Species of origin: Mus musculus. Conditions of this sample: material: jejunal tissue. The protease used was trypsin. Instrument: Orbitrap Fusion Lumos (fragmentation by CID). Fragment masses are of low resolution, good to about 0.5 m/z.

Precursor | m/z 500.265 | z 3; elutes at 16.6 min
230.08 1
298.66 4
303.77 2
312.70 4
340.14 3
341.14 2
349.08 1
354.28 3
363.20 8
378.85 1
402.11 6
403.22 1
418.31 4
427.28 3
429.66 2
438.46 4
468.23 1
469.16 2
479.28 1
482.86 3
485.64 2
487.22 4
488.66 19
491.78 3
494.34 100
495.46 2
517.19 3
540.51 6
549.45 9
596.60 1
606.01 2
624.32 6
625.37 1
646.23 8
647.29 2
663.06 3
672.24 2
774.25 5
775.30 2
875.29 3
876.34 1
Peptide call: (tmt)-AVSHTQEDLNR - 99%
Modifications: a TMT 6/10/11-plex tag on the N-terminus | Elemental formula: C59[13C]4H104N19[15N]O22 | Theoretical neutral mass: 1497.7739 Da | Share of listed intensity explained: 71% | Bonds covered: 6 of 10 | From protein: UDP-glucuronosyltransferase 1A7 (Ugt1a7, Q6ZQM8) | Protein positions: 78-88 | Precursor neutral mass: 1497.773 Da | Specificity: one end was not made by the enzyme | Order not fixed by the main ion series: A1-S3, L9-R11
Explained peaks: y3 +LNR (402.11), y4 +D (517.19), y5 +E (646.23), y6 +Q (774.25), y7 +T (875.29), b3 +(tmt)-AVS (487.22), b4 +H (624.32), b4(2+) (312.70), b5(2+) +T (363.20), b6(2+) +Q (427.28), b7(2+) +E (491.78), b8(2+) +D (549.45), precursor-H2O(3+) (494.34), y3+i (403.22), b4+i (625.37), y5+i (647.29), y6+i (775.30), y7+i (876.34)